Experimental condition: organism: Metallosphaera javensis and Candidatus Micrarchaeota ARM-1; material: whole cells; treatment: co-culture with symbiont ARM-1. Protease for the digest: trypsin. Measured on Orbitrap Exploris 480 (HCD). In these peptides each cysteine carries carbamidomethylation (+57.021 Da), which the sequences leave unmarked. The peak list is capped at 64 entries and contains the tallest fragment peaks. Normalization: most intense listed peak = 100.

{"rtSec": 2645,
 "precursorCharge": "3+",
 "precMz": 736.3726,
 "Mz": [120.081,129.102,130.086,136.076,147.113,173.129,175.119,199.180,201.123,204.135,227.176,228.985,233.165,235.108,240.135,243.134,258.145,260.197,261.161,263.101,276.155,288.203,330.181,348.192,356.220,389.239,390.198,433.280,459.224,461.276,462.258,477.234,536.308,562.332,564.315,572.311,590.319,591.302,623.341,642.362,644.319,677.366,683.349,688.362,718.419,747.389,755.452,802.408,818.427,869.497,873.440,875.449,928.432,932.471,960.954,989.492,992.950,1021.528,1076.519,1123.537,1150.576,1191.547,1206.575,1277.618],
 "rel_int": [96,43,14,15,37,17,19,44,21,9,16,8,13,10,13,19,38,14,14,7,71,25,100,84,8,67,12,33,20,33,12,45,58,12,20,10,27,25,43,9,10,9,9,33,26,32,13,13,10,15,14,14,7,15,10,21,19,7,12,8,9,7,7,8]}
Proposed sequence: KPVVM(ox)AIGGFDSGGGAGVESDIK, 99%
Monoisotopic mass: 2206.0940 Da
Precursor error: +0.9 ppm
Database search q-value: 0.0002
Measured neutral mass: 2206.096 Da
Order taken from the database: K1-A6, G17-V18, S20-D21
Marked peaks: 120.081 imm(F); 129.102 y1-H2O; 147.113 y1; 747.389 y7; 591.302 y5; 989.492 y11; 869.497 b9; 932.471 y10; 873.440 b19²⁺; 875.449 y9; 130.086 y1-NH3; 260.197 y2; 755.452 b7; 1076.519 y12; 462.258 y4; 818.427 y8; 642.362 b6; 204.135 b4-NH3²⁺; 1191.547 y13